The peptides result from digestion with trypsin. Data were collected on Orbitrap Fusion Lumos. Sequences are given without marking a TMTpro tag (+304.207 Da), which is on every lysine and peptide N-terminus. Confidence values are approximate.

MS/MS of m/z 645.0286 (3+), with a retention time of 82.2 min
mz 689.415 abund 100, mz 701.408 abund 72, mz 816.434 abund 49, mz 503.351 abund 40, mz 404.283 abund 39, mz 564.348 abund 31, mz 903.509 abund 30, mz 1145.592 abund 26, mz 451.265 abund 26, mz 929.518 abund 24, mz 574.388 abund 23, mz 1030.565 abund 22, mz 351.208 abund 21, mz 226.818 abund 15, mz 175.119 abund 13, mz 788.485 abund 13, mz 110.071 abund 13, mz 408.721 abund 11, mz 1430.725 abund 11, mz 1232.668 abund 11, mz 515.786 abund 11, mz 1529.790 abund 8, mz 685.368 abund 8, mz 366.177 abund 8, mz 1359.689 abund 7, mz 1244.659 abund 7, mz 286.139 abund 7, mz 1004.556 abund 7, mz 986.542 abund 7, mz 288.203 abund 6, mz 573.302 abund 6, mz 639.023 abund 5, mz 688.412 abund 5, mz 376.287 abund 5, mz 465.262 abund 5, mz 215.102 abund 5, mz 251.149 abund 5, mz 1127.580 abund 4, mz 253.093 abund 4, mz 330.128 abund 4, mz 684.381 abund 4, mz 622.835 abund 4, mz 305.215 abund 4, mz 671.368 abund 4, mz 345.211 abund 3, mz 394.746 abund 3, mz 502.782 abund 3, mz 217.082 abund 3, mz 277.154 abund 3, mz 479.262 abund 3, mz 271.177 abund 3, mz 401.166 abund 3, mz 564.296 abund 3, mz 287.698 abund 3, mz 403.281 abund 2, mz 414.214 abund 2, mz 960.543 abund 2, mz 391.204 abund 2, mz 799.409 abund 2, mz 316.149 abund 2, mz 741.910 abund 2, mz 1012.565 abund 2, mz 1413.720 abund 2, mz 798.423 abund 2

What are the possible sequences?
VVADVDTLDHLYLR (99%)

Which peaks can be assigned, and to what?
mz,ion
689.415,b4
701.408,y5
816.434,y6
503.351,b2
404.283,b1
564.348,y4
903.509,b6
1145.592,y9
451.265,y3
929.518,y7
574.388,b3
1030.565,y8
351.208,y5^2+
175.119,y1
788.485,b5
110.071,H immonium
408.721,y6^2+
1430.725,y12
1232.668,b9
515.786,y8^2+
1529.790,y13
685.368,b10^2+
366.177,int(LDH)
1359.689,y11
1244.659,y10
286.139,int(VAD)
1004.556,b7
986.542,b7-H2O
288.203,y2
573.302,y9^2+
639.023,precursor-H2O^3+
376.287,a1
465.262,y7^2+
215.102,int(DV)
251.149,int(HL)
1127.580,y9-H2O
253.093,int(DH)
330.128,int(DVD)
684.381,y5-NH3
622.835,y10^2+
305.215,cleaved tag
217.082,int(DT)
277.154,int(LY)
479.262,int(LDHL)
271.177,y2-NH3
401.166,int(ADVD)
564.296,y9-H2O^2+
414.214,int(HLY)
799.409,y6-NH3
316.149,int(VDT)
741.910,b11^2+
1012.565,y8-H2O
798.423,y6-H2O

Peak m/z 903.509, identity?
The peak at m/z 903.509 comes from b6, that is, the first 6 residues (VVADVD), charge 1+.

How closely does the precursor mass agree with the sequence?
Theoretical m/z = 645.0286, thus error = -0.1 ppm.

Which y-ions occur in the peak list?
y1, y2, y3, y4, y5, y6, y7, y8, y9, y10, y11, y12 and y13.

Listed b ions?
b1, b2, b3, b4, b5, b6, b7, b9, b10 and b11.